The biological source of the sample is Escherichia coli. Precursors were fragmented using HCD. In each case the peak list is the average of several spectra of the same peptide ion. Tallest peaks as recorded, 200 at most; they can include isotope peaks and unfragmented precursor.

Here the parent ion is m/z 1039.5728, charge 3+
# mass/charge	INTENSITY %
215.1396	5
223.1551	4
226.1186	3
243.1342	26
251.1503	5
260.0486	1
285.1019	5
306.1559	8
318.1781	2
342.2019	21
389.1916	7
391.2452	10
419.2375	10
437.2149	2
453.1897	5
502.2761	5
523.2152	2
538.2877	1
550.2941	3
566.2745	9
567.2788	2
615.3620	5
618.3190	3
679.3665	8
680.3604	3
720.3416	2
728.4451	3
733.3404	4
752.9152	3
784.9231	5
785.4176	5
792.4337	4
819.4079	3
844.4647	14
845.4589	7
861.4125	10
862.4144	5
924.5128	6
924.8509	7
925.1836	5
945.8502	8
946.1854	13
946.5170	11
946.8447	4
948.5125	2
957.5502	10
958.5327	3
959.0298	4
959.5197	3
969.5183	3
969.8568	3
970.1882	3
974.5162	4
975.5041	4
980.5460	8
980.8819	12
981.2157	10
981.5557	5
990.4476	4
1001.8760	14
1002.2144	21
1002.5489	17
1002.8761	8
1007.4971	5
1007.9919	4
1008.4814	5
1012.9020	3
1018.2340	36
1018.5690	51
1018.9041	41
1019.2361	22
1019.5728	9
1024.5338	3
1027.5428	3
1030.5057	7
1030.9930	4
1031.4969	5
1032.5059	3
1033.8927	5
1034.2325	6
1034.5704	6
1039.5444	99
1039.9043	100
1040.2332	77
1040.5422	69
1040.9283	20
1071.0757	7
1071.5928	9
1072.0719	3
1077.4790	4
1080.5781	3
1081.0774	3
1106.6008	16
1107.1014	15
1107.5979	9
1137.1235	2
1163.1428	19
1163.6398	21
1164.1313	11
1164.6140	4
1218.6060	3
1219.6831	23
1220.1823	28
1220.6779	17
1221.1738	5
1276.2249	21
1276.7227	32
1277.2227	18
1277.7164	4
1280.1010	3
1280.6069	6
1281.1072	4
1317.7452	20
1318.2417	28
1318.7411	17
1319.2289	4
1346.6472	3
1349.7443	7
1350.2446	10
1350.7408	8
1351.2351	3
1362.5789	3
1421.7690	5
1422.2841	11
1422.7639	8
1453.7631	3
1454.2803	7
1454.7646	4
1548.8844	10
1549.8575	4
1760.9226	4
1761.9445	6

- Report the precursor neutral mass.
  Result 3115.697 Da; calc: (m/z − 1.00728) × 3.

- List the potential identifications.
  * IPAHM[Oxidation]IIIASHRPDITTYLLGSNAAAVVR (99%)

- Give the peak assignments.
  1018.5690 = precursor-CH4SO+++ isotope; 1018.9041 = precursor-CH4SO+++ 2nd isotope; 1018.2340 = precursor-CH4SO+++; 1276.7227 = y24++ isotope; 1220.1823 = y23++ isotope; 1219.6831 = y23++; 1019.2361 = precursor-CH4SO+++ 3rd isotope; 1163.6398 = y22++ isotope; 1002.2144 = y28+++ isotope; 1276.2249 = y24++; 342.2019 = y7-NH3++; 1317.7452 = y13-NH3; 1163.1428 = y22++; 1277.2227 = y24++ 2nd isotope; 1002.5489 = y28+++ 2nd isotope; 1220.6779 = y23++ 2nd isotope; 1318.7411 = y13-NH3 isotope; 1106.6008 = y21++; 1107.1014 = y21++ isotope; 844.4647 = y9; 1001.8760 = y28+++; 946.1854 = y26+++ isotope; 1164.1313 = y22++ 2nd isotope; 1422.2841 = b27++; 946.5170 = y26+++ 2nd isotope; 391.2452 = a4; 419.2375 = b4; 1548.8844 = y15; 1350.2446 = y25++ isotope; 957.5502 = y10; 566.2745 = b5; 1071.5928 = b19-H2O++; 1107.5979 = y21++ 2nd isotope; 679.3665 = b6; 1350.7408 = y25++ 2nd isotope; 1422.7639 = b27++ isotope; 1002.8761 = y28+++ 3rd isotope; 306.1559 = internal PAH; 945.8502 = y26+++; 1349.7443 = y25++; 1071.0757 = y20++; 845.4589 = y9 isotope; 1761.9445 = y17 isotope; 1034.5704 = precursor-NH3+++ 2nd isotope; 1034.2325 = precursor-NH3+++ isotope; 784.9231 = b14++; 1221.1738 = y23++ 3rd isotope; 502.2761 = b5-CH4SO; 615.3620 = b6-CH4SO; 215.1396 = internal IT; 453.1897 = internal PAHM[Oxidation]; 285.1019 = internal HM[Oxidation]; 1033.8927 = precursor-NH3+++; 785.4176 = b14++ isotope; 946.8447 = y26+++ 3rd isotope; 1277.7164 = y24++ 3rd isotope; 1164.6140 = y22++ 3rd isotope; 959.0298 = y18++; 792.4337 = b7; 1760.9226 = y17; 959.5197 = y18++ isotope; 1081.0774 = b19++ isotope; 969.8568 = y27+++ isotope; 1027.5428 = y19++; 969.5183 = y27+++; 1080.5781 = b19++; 1351.2351 = y25++ 3rd isotope; 970.1882 = y27+++ 2nd isotope; 680.3604 = b6 isotope; 728.4451 = b7-CH4SO; 1137.1235 = b20++; 567.2788 = b5 isotope; 538.2877 = a5